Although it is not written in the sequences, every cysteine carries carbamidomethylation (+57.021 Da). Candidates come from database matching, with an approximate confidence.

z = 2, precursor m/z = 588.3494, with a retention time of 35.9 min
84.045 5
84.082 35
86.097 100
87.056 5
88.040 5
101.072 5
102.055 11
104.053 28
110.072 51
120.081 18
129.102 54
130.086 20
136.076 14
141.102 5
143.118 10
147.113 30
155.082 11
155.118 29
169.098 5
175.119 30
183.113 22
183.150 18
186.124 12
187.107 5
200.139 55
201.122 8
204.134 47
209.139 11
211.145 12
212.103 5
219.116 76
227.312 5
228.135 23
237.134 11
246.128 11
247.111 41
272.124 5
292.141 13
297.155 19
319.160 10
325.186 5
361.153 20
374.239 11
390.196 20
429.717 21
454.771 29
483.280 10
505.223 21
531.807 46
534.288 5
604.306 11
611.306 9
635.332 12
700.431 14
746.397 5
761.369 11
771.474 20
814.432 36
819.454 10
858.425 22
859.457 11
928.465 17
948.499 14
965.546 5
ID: IPGHAAALAGLGK - 0.99
Mods: none
Intensity explained: 44%
Backbone bonds with an ion: 8 of 12
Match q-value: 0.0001
Protein's organism: Myxococcus xanthus
Stretches of unproven order: A6-A9, G10-L11
Interpreted peaks: K-NH3 immonium (84.08), L/I immonium (86.10), H immonium (110.07), y1-H2O (129.10), y1-NH3 (130.09), y1 (147.11), a2 (183.15), y2-H2O (186.12), y2-NH3 (187.11), y2 (204.13), b2 (211.15), int(GLG) (228.14), int(PGH) (292.14), y4 (374.24), y10++ (454.77), y11++ (483.28), y12++ (531.81), y8 (700.43), y9 (771.47), y11 (965.55)

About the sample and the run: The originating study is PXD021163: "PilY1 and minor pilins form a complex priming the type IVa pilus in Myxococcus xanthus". The analysed material came from Myxococcus xanthus DK 1622. Conditions of this sample: strain: DK1622 derivative. The proteins were cleaved with trypsin. The experiment used Q Exactive as its mass spectrometer.